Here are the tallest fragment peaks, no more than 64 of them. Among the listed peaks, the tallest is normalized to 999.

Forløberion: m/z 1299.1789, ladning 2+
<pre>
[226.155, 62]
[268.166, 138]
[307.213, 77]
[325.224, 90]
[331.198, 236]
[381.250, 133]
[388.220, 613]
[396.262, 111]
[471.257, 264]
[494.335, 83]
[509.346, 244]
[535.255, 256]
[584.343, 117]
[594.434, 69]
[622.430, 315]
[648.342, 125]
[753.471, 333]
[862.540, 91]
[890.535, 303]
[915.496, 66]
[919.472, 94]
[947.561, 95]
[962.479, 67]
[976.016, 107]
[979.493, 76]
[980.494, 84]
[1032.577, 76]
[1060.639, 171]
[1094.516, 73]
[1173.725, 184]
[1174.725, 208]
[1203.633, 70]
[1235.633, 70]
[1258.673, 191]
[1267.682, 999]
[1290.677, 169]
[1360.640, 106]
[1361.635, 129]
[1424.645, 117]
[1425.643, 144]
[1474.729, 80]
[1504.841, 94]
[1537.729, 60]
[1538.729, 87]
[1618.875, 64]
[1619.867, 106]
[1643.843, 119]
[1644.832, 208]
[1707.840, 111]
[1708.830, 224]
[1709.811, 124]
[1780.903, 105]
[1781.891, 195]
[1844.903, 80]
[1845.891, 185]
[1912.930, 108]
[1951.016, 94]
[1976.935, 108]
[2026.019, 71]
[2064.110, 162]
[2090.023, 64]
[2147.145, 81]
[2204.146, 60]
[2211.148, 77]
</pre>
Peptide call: KPVALLMHGLLGSADDW(diox)LLM(ox)GPSK
Confidence: 85%
Alternatives: none
Calculated mass: 2596.3393 Da
Backbone bonds with an ion: 16 of 23
Organism: Bombyx mori
Measured neutral mass: 2596.343 Da
Interpreted peaks: y3 = 331.20, y4 = 388.22, y5 = 535.26, y6 = 648.34, y8 = 979.49, y9 = 1094.52, y13 = 1424.65, y14 = 1537.73, y16 = 1707.84, y17 = 1844.90, b2 = 226.16, b3 = 325.22, b4 = 396.26, b5 = 509.35, b6 = 622.43, b7 = 753.47, b8 = 890.54, b9 = 947.56, b10 = 1060.64, b11 = 1173.73, b16 = 1618.88, y5-CH4SO = 471.26, y6-CH4SO = 584.34, y8-CH4SO = 915.50, y8-NH3 = 962.48, y13-CH4SO = 1360.64, y16-CH4SO = 1643.84, y17-CH4SO = 1780.90, b3-H2O = 307.21, a6 = 594.43, a8 = 862.54, p-NH3^2 = 1290.68, int. PVA = 268.17, int. PVAL = 381.25, int. PVALL = 494.34, y8 M+1 = 980.49, b11 M+1 = 1174.73, y13-CH4SO M+1 = 1361.64, y13 M+1 = 1425.64, y14 M+1 = 1538.73, b16 M+1 = 1619.87, y16 M+1 = 1708.83

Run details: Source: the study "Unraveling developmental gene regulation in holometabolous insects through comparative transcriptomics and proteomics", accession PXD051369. Biological source: Bombyx mori. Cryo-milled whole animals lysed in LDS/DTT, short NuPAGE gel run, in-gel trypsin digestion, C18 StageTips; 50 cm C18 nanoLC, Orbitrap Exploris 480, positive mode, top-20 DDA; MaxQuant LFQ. Recorded for this sample: material: whole animal; time: egg, freshly laid (white); stage: egg. Proteins were cut into peptides with trypsin. Spectra from Orbitrap Exploris 480, fragmentation method HCD.